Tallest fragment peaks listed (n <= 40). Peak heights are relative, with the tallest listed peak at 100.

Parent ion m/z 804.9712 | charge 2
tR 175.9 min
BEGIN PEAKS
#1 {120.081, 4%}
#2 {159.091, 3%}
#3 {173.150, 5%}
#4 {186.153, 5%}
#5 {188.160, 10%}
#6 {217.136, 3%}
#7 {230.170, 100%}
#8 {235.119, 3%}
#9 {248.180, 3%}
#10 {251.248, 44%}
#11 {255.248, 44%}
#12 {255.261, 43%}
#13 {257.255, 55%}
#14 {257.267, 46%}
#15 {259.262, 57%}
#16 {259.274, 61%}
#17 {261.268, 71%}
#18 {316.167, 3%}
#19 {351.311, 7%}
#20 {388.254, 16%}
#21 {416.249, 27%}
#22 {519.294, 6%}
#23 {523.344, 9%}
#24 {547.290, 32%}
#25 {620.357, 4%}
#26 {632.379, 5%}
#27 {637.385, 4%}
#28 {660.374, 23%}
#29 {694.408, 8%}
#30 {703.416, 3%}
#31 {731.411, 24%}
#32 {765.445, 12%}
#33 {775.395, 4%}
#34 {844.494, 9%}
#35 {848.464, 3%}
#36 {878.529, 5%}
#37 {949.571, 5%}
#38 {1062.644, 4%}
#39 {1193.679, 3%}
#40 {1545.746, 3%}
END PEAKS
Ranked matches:
  [+229.1629]-WMLALAGNK[+229.1629]F - 99%
Modifications: a TMT 6/10/11-plex tag on the N-terminus and a TMT 6/10/11-plex tag on K9 | Molecular formula: C71[13C]8H123N15[15N]2O16S | Bonds covered: 8 of 9 | Precursor neutral mass: 1607.928 Da | Order not fixed by the main ion series: K9-F10
Interpreted peaks:
BEGIN PEAKS
#1 {120.081, 4%} "imm F"
#2 {159.091, 3%} "imm W"
#3 {173.150, 5%} "?"
#4 {186.153, 5%} "?"
#5 {188.160, 10%} "?"
#6 {217.136, 3%} "?"
#7 {230.170, 100%} "tag ion"
#8 {235.119, 3%} "?"
#9 {248.180, 3%} "?"
#10 {251.248, 44%} "?"
#11 {255.248, 44%} "?"
#12 {255.261, 43%} "?"
#13 {257.255, 55%} "?"
#14 {257.267, 46%} "?"
#15 {259.262, 57%} "?"
#16 {259.274, 61%} "?"
#17 {261.268, 71%} "?"
#18 {316.167, 3%} "internal-MLA"
#19 {351.311, 7%} "?"
#20 {388.254, 16%} "a1"
#21 {416.249, 27%} "b1"
#22 {519.294, 6%} "a2"
#23 {523.344, 9%} "y2"
#24 {547.290, 32%} "b2"
#25 {620.357, 4%} "y3-NH3"
#26 {632.379, 5%} "a3"
#27 {637.385, 4%} "y3"
#28 {660.374, 23%} "b3"
#29 {694.408, 8%} "y4"
#30 {703.416, 3%} "a4"
#31 {731.411, 24%} "b4"
#32 {765.445, 12%} "y5"
#33 {775.395, 4%} "?"
#34 {844.494, 9%} "b5"
#35 {848.464, 3%} "?"
#36 {878.529, 5%} "y6"
#37 {949.571, 5%} "y7"
#38 {1062.644, 4%} "y8"
#39 {1193.679, 3%} "?"
#40 {1545.746, 3%} "?"
END PEAKS

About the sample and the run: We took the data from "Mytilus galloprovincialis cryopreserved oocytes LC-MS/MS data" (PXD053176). The sample was obtained from Mytilus galloprovincialis. Recorded for this sample: material: oocytes; multiplexed conditions: seawater control, DMSO 1.5 M, ethylene glycol 1.5 M, each cryoprotectant with flash freezing or monitored slow freezing; fraction: 8. The proteins had been digested by trypsin. Run on LTQ Orbitrap Elite.